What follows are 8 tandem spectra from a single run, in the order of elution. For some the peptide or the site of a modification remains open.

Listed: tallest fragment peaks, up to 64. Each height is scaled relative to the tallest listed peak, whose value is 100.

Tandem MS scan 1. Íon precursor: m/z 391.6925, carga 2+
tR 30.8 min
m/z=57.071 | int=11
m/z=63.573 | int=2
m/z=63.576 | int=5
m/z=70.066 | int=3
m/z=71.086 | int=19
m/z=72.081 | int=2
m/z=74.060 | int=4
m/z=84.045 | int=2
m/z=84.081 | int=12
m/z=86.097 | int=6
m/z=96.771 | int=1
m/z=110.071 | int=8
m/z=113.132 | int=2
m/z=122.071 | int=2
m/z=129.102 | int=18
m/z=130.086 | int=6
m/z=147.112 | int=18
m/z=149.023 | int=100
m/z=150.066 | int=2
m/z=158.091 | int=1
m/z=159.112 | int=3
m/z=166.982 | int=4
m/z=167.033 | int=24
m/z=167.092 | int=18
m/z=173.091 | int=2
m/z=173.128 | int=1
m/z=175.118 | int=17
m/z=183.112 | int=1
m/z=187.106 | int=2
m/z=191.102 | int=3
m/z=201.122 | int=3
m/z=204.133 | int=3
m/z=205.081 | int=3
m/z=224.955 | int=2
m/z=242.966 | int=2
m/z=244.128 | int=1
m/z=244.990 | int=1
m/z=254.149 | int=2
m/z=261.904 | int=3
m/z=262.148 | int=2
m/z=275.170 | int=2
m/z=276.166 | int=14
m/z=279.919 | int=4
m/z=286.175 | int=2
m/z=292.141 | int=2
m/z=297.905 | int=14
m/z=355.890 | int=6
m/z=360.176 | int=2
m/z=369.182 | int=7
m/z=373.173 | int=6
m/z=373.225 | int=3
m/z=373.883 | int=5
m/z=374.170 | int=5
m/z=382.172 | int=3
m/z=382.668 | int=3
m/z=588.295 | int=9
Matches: unassigned
Observed mass: 781.370 Da

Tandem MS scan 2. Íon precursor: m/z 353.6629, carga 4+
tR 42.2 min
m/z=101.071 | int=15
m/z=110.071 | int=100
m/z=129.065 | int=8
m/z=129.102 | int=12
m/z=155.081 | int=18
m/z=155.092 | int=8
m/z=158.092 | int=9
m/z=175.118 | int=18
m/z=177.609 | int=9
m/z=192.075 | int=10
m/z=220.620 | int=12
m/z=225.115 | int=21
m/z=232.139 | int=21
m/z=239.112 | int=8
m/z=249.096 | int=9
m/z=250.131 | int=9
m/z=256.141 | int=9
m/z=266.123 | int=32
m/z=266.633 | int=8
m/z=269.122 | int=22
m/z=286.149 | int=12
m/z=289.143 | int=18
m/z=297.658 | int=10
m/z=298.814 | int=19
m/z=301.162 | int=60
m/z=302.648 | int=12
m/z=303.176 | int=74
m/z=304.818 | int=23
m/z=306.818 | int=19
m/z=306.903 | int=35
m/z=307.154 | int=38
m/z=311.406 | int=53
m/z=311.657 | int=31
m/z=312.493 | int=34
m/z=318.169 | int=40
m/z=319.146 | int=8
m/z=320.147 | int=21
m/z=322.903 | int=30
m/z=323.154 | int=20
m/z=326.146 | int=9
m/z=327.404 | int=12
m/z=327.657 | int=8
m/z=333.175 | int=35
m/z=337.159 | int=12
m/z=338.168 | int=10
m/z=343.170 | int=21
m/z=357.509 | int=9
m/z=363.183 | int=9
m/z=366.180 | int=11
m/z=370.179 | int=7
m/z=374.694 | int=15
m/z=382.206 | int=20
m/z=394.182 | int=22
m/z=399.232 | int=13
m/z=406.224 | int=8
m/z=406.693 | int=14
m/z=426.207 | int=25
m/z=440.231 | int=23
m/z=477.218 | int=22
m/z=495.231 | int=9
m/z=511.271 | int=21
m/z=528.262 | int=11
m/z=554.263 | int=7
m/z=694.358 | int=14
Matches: no confident match
Observed mass: 1410.622 Da

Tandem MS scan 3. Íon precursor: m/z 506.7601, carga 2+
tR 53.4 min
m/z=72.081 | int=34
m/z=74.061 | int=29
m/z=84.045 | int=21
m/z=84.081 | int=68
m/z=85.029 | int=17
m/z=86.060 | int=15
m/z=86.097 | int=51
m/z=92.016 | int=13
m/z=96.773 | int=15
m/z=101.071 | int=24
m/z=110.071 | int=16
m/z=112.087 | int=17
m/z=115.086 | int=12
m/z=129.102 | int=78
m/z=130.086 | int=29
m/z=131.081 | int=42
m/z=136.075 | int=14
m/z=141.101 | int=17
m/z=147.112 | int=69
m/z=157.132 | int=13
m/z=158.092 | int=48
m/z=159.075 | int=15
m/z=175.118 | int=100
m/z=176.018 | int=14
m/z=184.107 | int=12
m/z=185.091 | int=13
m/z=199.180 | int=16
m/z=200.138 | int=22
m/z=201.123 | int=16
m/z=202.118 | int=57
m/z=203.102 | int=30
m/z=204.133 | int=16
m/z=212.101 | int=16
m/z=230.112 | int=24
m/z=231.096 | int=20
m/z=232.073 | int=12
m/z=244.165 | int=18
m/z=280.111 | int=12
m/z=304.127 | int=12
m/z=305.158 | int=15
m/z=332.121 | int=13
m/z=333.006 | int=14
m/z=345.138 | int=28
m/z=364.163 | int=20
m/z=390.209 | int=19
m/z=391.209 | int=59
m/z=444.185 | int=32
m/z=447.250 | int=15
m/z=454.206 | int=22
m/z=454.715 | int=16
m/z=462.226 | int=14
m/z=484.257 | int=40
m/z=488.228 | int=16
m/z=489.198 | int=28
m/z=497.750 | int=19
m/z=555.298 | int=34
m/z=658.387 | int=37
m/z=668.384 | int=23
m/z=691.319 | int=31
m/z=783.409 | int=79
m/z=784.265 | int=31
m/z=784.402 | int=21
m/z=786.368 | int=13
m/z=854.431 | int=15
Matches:
* [Carbamidomethyl]-TADLAAHTR | very likely
Observed mass: 1011.506 Da | Order taken from the database: A6-T8
Assigned peaks:
74.06 imm(T)
86.10 imm(L/I)
110.07 imm(H)
112.09 imm(R-NH3)
131.08 a1
158.09 y1-NH3
159.08 b1
175.12 y1
202.12 a2
212.10 b2-H2O
230.11 b2
345.14 b3
484.26 y4
497.75 precursor-H2O^2
555.30 y5
668.38 y6
783.41 y7
854.43 y8

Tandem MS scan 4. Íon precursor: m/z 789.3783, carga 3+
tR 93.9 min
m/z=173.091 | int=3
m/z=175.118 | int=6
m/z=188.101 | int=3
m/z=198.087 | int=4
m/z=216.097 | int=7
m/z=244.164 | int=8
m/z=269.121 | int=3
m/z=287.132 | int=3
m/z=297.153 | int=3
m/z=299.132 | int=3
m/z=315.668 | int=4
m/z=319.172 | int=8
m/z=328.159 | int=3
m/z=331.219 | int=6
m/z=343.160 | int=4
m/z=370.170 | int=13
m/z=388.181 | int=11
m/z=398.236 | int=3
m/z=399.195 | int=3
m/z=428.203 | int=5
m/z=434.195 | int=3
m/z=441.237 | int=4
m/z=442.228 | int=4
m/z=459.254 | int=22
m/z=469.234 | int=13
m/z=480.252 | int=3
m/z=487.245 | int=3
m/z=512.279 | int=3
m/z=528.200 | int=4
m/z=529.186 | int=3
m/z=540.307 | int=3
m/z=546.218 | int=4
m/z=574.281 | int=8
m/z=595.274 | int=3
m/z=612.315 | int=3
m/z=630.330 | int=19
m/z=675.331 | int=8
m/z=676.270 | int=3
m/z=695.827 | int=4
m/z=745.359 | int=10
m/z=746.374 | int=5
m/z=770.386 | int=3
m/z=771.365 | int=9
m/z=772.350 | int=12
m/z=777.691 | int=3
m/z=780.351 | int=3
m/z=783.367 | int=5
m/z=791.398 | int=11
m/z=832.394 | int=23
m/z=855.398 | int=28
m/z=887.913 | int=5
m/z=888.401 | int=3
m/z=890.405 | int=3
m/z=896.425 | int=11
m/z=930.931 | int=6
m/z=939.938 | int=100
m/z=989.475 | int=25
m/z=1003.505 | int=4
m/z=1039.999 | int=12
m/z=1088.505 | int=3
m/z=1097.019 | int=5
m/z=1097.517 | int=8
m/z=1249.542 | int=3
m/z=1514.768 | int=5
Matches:
* ATNTVSQSSVSTTAVADDPSDRR via the M+1 peak | near certain
Observed mass: 2365.113 Da (M+1 peak) | Order taken from the database: A1-T2, S8-V10, S11-D17, P19-D21
Assigned peaks:
173.09 b2
175.12 y1
188.10 int(TN-CO)
198.09 int(TN-H2O)
216.10 int(TN)
269.12 b3-H2O
287.13 b3
315.67 y5^2
331.22 y2
370.17 b4-H2O
388.18 b4
459.25 a5
469.23 b5-H2O
487.25 b5
574.28 b6
612.32 y5-H2O
630.33 y5
695.83 y13^2
745.36 y6
771.37 b8-H2O
772.35 b8-NH3
783.37 precursor-NH3^3
832.39 y16^2
887.91 y17-NH3^2
896.43 y17^2
930.93 y18-H2O^2
939.94 y18^2
989.48 y19^2
1040.00 y20^2
1088.51 y21-NH3^2
1097.02 y21^2
1097.52 y21^2 13C

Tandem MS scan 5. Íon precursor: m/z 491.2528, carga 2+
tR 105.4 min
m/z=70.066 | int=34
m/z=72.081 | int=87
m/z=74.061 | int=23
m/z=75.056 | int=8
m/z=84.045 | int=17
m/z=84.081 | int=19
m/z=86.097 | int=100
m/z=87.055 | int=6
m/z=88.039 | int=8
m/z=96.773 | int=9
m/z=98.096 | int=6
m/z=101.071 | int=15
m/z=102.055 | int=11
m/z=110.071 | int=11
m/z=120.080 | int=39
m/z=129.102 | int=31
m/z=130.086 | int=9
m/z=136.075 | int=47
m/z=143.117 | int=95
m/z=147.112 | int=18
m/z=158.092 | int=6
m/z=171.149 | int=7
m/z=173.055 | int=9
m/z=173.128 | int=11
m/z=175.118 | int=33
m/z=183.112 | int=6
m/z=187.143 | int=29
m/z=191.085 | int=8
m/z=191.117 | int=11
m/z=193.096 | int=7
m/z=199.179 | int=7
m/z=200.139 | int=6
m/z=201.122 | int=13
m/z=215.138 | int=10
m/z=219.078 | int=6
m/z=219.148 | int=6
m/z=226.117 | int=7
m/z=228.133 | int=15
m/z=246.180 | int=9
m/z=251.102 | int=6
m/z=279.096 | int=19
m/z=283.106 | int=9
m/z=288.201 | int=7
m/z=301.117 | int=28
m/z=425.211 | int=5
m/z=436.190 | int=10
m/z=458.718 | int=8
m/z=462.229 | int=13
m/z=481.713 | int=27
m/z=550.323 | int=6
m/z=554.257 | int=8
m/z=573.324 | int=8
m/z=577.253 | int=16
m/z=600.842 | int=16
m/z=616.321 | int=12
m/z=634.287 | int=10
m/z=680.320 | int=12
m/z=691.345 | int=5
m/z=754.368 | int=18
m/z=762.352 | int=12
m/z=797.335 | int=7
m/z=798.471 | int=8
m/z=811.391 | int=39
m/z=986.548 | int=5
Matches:
* [Carbamidomethyl]-IGSLESYR | toss-up
Observed mass: 980.491 Da
Assigned peaks:
84.05 imm(E-H2O)
86.10 imm(L/I)
102.06 imm(E)
136.08 imm(Y)
143.12 a1
158.09 y1-NH3
175.12 y1
200.14 a2
228.13 b2
425.21 y3
554.26 y4
754.37 y6
811.39 y7

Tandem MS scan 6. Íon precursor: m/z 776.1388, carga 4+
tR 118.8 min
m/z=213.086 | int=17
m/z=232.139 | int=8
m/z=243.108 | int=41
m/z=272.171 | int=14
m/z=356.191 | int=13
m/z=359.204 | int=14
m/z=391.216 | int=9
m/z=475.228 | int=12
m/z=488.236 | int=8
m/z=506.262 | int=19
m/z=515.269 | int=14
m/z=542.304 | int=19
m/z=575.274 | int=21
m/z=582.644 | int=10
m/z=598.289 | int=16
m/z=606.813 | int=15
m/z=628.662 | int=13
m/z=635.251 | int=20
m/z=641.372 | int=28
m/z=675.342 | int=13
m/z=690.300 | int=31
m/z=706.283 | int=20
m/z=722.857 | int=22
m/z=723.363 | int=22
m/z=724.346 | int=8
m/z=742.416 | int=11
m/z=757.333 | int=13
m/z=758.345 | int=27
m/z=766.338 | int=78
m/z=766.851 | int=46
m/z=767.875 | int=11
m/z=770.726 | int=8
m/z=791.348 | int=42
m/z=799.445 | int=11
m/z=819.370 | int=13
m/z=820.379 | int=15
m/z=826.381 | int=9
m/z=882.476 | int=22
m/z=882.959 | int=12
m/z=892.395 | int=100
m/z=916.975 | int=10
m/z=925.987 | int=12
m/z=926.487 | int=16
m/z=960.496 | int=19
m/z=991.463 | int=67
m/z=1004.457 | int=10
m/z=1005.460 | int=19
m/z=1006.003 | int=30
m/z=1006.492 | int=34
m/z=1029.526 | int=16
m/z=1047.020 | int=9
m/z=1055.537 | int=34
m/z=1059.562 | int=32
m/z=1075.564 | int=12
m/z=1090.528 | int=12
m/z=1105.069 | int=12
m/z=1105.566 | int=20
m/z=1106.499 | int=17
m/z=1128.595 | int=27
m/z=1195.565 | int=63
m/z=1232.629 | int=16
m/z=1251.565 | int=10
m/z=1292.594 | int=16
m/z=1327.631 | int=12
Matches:
* RGGSALVTGTEVKPPQGGASC[Carbamidomethyl]VVTTDSESPR via the M+1 peak | near certain
Observed mass: 3100.526 Da (M+1 peak) | Order taken from the database: R1-L6, T10-E11, K13-A19, S27-E28, P30-R31
Assigned peaks:
243.11 int(QGG)
272.17 y2
359.20 y3
391.22 b9-H2O^2
506.26 b11-H2O^2
515.27 b11^2
542.30 b6
575.27 y5
641.37 b7
690.30 y6
742.42 b8
770.73 b24^3
791.35 y7
799.45 b9
882.48 b19^2
892.40 y8
916.98 b20-H2O^2
925.99 b20^2
926.49 b20^2 13C
991.46 y9
1006.00 b21^2
1029.53 b11
1047.02 b22-NH3^2
1055.54 b22^2
1090.53 y10
1105.07 b23^2
1105.57 b23^2 13C
1128.60 b12

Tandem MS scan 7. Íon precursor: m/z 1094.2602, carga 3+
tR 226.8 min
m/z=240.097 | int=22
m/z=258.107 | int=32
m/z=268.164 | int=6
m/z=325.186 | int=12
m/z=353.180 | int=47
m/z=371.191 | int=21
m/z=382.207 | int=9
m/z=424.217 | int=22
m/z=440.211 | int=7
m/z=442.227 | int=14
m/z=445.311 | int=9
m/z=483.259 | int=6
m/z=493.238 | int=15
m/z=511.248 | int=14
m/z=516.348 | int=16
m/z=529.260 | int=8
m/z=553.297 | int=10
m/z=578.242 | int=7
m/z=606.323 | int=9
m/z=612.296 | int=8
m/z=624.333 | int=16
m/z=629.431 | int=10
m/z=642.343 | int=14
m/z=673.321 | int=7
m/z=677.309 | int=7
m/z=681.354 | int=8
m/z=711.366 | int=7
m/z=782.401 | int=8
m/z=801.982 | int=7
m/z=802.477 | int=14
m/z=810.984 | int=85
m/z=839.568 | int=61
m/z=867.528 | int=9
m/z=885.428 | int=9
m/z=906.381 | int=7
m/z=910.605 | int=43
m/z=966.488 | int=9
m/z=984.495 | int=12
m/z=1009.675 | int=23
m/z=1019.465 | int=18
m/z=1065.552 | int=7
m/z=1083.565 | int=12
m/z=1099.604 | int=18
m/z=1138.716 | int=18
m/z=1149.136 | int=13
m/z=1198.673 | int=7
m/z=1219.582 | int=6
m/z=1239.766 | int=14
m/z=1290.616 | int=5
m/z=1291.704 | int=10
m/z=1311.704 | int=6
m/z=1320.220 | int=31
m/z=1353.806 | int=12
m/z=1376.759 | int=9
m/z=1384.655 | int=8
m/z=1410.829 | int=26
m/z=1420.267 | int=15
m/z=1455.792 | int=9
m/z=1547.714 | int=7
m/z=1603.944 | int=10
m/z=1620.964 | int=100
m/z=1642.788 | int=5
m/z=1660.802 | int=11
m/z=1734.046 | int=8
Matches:
* EQLASLGGEVVGEDYLPLGNTEVAPIIAK[Carbamidomethyl]IK | likely
* EQLASLGGEVVGEDYLPLGNTEVAPIIAKIK[Carbamidomethyl] | long shot
The doubt is over which residue is modified.
Observed mass: 3279.759 Da
Assigned peaks for the first candidate:
240.10 b2-H2O
258.11 b2
268.16 int(PLG)
353.18 b3-H2O
371.19 b3
382.21 int(PLGN)
424.22 b4-H2O
442.23 b4
445.31 y3
511.25 b5-H2O
516.35 y4
529.26 b5
612.30 int(PLGNTE)
624.33 b6-H2O
629.43 y5
642.34 b6
681.35 b7-H2O
801.98 y15-H2O^2
802.48 y15-NH3^2
810.98 y15^2
839.57 y7
867.53 y16^2
885.43 b9
910.61 y8
966.49 b10-H2O
984.50 b10
1009.68 y9
1065.55 b11-H2O
1083.57 b11
1099.60 y20^2
1138.72 y10
1149.14 y21^2
1198.67 y22^2
1239.77 y11
1291.70 y24^2
1311.70 y25-NH3^2
1320.22 y25^2
1353.81 y12
1376.76 y26^2
1384.66 b14
1410.83 y13
1420.27 y27^2
1455.79 y28^2
1547.71 b15
1603.94 y15-NH3
1620.96 y15
1642.79 b16-H2O
1660.80 b16
1734.05 y16

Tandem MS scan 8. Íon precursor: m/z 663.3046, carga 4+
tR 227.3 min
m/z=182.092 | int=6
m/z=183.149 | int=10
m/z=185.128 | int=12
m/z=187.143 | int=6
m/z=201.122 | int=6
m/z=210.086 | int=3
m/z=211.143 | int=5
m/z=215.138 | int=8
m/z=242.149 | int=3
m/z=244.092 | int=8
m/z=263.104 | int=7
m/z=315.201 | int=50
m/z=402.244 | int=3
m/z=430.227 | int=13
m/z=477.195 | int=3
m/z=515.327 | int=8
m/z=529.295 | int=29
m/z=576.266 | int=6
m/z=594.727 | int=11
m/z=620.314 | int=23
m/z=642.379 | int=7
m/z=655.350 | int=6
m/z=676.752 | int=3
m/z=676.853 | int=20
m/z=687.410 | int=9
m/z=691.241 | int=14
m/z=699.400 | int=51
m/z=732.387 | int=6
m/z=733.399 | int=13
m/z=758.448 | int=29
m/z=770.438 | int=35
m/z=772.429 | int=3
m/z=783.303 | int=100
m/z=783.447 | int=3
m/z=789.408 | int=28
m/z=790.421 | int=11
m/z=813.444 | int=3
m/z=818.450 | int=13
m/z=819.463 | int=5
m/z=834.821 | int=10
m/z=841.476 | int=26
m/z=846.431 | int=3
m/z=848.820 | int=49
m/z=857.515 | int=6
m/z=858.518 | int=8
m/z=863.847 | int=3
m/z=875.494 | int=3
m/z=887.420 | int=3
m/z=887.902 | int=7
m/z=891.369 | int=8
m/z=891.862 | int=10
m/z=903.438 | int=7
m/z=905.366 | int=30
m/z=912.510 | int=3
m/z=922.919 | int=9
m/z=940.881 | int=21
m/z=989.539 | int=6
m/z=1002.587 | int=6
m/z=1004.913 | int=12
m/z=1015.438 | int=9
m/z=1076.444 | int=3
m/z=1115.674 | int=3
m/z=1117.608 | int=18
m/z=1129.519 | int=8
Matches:
* AISEGYNAATGDYVDMLAAGIVDPAK and a calcium ion in place of two protons (+37.947 Da), position not fixed by the fragments | toss-up
Observed mass: 2649.189 Da
Assigned peaks:
185.13 b2
201.12 y2-NH3
242.15 int(AGI)
315.20 y3
430.23 y4
529.30 y5
642.38 y6
699.40 y7
770.44 y8
841.48 y9
922.92 y18^2

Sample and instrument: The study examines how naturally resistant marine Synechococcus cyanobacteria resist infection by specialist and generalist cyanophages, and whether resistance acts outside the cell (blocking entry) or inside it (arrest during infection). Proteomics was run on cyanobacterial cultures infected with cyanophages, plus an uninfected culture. Sample conditions: organism: Synechococcus; treatment: cyanophage infection. Digestion was done with trypsin. Instrument and fragmentation method: Q Exactive, HCD.